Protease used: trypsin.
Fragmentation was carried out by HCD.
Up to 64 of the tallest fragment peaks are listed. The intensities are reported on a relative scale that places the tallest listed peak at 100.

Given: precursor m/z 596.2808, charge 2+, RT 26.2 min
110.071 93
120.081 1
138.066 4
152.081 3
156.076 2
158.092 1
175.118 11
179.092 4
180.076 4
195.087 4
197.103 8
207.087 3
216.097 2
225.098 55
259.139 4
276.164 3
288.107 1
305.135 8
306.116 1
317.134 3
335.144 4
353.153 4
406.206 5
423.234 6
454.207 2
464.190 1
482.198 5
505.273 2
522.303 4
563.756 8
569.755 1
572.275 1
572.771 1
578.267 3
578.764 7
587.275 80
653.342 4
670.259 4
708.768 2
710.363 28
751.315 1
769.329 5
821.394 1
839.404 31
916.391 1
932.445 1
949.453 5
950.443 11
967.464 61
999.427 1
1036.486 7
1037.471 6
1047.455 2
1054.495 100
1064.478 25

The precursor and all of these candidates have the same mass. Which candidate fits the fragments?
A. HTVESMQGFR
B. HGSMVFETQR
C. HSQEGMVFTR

HSQEGMVFTR, candidate C.

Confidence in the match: very strong
Explained peaks: 110.071 is immonium H, 120.081 is immonium F, 158.092 is y1-NH3, 175.118 is y1, 197.103 is a2, 207.087 is b2-H2O, 216.097 is int. SQ, 225.098 is b2, 259.139 is y2-NH3, 276.164 is y2, 335.144 is b3-H2O, 353.153 is b3, 406.206 is y3-NH3, 423.234 is y3, 464.190 is b4-H2O, 482.198 is b4, 505.273 is y4-NH3, 522.303 is y4, 587.275 is precursor-H2O++, 653.342 is y5, 670.259 is b6, 710.363 is y6, 751.315 is b7-H2O, 769.329 is b7, 821.394 is y7-H2O, 839.404 is y7, 916.391 is b8, 949.453 is y8-H2O, 950.443 is y8-NH3, 967.464 is y8, 999.427 is b9-H2O, 1036.486 is y9-H2O, 1037.471 is y9-NH3, 1054.495 is y9